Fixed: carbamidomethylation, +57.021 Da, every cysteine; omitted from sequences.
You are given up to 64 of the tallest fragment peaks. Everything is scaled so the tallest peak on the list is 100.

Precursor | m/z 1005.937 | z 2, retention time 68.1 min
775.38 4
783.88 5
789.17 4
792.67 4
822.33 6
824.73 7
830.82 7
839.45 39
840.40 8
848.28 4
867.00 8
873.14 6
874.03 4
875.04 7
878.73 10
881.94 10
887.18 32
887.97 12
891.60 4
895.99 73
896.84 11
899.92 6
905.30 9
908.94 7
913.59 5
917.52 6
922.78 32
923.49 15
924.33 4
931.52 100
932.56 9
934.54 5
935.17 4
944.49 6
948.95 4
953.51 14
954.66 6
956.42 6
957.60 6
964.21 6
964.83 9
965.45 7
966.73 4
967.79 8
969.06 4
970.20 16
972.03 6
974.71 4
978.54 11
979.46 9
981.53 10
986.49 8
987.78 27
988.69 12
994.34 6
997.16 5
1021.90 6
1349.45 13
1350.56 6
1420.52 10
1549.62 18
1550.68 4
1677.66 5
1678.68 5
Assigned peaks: 931.52 (b_16++) | 895.99 (b_15++) | 1549.62 (b_13) | 953.51 (b_8) | 1349.45 (b_11) | 1420.52 (b_12) | 822.33 (b_7-NH3) | 1350.56 (b_11 13C) | 954.66 (b_8 13C) | 1677.66 (b_14) | 1678.68 (b_14 13C) | 948.95 (y_16++) | 1550.68 (b_13 13C)
Candidates:
1. NYGFEEVNHQMAEQLAM [near certain]
Modifications: none
Elemental formula: C86H127N23O29S2
Monoisotopic mass: 2009.8611 Da
Bonds covered: 8 of 16
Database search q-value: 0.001

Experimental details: The peptides come from proteins digested with trypsin. MS/MS fragmentation: CID. The fragment scans are low resolution (about ±0.5 m/z).